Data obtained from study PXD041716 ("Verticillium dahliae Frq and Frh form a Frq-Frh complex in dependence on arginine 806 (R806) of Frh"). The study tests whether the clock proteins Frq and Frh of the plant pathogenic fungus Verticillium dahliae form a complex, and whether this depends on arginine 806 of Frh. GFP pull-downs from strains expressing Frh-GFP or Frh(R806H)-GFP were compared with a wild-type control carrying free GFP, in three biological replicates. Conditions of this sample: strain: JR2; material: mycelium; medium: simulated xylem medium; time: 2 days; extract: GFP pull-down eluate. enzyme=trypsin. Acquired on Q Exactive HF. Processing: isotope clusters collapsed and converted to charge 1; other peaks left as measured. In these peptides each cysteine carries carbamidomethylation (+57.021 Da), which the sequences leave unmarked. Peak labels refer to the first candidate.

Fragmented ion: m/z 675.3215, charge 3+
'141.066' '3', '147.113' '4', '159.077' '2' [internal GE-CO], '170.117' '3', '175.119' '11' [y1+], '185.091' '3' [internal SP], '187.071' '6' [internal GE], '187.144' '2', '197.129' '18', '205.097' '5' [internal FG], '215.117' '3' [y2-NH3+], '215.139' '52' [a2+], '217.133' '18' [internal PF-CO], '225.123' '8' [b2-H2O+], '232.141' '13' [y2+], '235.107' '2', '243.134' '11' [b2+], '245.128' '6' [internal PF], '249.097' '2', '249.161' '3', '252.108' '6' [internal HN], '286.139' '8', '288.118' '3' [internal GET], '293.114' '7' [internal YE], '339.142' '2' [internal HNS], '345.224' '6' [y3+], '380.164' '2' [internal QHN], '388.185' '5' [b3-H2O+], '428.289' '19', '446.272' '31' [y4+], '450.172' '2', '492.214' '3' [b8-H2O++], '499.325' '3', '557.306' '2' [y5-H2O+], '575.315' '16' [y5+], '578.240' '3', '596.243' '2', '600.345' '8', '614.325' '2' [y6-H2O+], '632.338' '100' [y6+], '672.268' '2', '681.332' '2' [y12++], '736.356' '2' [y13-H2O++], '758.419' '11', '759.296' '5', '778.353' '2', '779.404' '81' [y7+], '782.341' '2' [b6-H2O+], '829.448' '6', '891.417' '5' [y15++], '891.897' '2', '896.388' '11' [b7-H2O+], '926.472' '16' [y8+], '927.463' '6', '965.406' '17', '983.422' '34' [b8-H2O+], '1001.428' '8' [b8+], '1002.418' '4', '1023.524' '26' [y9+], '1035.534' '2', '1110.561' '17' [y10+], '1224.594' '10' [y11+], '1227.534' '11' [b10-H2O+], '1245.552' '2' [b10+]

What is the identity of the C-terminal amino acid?
Arginine (R).

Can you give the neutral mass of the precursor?
2022.943 Da. Working: subtract the proton mass 1.00728 from the m/z, then multiply by 3.

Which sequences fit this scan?
ELYEQHNSPFFGETIGR, probability 99%

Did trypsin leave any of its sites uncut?
No.